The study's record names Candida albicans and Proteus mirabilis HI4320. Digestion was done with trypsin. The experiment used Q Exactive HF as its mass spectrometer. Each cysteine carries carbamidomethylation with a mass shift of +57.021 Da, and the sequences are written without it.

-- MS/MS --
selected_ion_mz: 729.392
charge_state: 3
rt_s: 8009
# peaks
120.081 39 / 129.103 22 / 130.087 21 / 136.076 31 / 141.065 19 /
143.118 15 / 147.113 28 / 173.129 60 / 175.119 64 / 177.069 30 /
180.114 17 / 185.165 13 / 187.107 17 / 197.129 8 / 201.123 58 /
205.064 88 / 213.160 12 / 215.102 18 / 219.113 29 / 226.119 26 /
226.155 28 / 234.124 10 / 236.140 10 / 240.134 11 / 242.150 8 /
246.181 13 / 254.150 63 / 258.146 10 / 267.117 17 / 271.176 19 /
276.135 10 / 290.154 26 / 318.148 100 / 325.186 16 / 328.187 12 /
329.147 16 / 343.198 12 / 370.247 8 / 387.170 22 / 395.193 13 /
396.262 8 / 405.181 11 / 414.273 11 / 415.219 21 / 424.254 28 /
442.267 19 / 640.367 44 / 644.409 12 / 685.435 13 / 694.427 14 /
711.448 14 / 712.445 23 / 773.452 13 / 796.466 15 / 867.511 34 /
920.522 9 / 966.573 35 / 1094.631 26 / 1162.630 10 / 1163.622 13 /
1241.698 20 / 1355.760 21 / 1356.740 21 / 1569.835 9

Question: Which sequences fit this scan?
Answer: M(+15.99)GISIVDVNFQVARPPEAVK (confidence 98%)

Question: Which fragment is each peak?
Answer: 318.15 b3, 205.06 b2, 254.15 b3-CH4SO, 640.37 y6, 120.08 F immonium, 966.57 y9, 867.51 y8, 177.07 a2, 147.11 y1, 290.15 a3, 1094.63 y10, 129.10 y1-H2O, 387.17 b4-H2O, 415.22 int. SIVD, 130.09 y1-NH3, 1241.70 y11, 141.07 b2-CH4SO, 329.15 int. DVN, 796.47 y7, 395.19 int. PPEA, 246.18 y2, 328.19 int. IVD, 240.13 int. GIS-H2O, 405.18 b4, 258.15 int. GIS, 1569.84 y14

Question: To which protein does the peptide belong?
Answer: Protein HflK (hflK, B4F268, Proteus mirabilis), residues 231 to 250.

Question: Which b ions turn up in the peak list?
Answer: b2, b3 and b4.

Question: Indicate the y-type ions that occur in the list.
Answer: y1, y2, y6, y7, y8, y9, y10, y11 and y14.